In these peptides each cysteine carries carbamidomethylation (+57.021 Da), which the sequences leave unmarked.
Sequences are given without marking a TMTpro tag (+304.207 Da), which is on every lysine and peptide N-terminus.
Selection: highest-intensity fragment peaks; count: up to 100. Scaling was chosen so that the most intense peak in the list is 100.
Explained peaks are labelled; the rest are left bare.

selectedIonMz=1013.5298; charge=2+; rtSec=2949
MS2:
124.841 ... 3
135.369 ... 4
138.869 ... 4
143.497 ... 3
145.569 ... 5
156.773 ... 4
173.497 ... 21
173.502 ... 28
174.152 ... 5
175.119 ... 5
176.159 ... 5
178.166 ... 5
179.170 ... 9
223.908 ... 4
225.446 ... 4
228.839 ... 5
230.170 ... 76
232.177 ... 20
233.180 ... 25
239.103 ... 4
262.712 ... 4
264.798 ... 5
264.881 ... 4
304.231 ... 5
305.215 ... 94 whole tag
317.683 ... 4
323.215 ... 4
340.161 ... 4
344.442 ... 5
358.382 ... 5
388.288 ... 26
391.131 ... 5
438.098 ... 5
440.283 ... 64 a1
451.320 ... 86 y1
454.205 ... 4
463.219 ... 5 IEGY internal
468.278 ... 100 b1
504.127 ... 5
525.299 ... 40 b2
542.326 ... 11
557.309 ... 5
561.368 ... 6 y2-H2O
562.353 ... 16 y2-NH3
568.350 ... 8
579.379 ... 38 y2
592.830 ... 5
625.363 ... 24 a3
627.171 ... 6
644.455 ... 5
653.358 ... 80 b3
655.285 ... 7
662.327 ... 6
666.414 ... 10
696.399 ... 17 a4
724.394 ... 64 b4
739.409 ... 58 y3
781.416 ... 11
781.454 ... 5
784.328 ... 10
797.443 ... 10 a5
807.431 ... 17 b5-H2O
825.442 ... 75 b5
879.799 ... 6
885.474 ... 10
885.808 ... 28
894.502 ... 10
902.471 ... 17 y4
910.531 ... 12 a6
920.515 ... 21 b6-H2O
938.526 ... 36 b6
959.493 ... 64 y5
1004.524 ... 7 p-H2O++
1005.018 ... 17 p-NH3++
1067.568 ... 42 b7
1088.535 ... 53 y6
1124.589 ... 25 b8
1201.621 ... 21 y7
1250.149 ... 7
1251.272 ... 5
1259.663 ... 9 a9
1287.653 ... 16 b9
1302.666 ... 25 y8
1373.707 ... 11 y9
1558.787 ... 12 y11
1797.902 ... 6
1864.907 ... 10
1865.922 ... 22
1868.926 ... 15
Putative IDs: {"YGQATIEGYCQK": "99%"}
Protein: Phosphoacetylglucosamine mutase (Pgm3, A6I1U8) | Protein positions: 175-186 | Taxon: Rattus norvegicus | Neutral mass: 2025.045 Da | Stretches of unproven order: none

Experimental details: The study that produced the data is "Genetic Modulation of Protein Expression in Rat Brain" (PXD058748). The sample originates from Rattus norvegicus. Digestion enzyme: trypsin. Mass spectrometer Orbitrap Fusion, fragmentation HCD.